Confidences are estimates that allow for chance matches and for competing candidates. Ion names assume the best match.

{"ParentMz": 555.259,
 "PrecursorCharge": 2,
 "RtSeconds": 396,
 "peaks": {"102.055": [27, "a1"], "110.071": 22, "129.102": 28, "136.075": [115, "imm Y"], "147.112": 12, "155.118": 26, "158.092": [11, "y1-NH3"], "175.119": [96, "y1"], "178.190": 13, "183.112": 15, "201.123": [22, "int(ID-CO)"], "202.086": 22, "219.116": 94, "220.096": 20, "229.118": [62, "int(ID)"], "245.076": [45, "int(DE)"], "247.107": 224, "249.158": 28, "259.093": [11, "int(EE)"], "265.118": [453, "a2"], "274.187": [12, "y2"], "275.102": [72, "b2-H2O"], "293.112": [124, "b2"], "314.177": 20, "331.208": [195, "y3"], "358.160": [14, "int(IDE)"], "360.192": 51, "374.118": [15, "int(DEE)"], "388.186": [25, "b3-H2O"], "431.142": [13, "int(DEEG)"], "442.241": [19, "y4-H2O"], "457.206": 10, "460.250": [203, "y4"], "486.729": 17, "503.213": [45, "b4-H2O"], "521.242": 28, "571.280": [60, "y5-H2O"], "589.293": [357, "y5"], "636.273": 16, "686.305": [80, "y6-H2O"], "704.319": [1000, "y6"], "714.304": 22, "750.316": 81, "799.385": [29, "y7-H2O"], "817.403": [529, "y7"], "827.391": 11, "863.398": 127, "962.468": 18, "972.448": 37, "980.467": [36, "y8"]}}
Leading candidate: EYIDEEGVR, firm, 99%
Modified residues: none | Formula: C47H72N12O19 | Theoretical neutral mass: 1108.5037 Da | Precursor neutral mass: 1108.503 Da | Order not shown by the fragments: none

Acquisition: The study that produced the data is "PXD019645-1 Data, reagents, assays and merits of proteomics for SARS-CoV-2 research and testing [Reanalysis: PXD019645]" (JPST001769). The proteins had been digested by trypsin. Acquired on Orbitrap Fusion Lumos.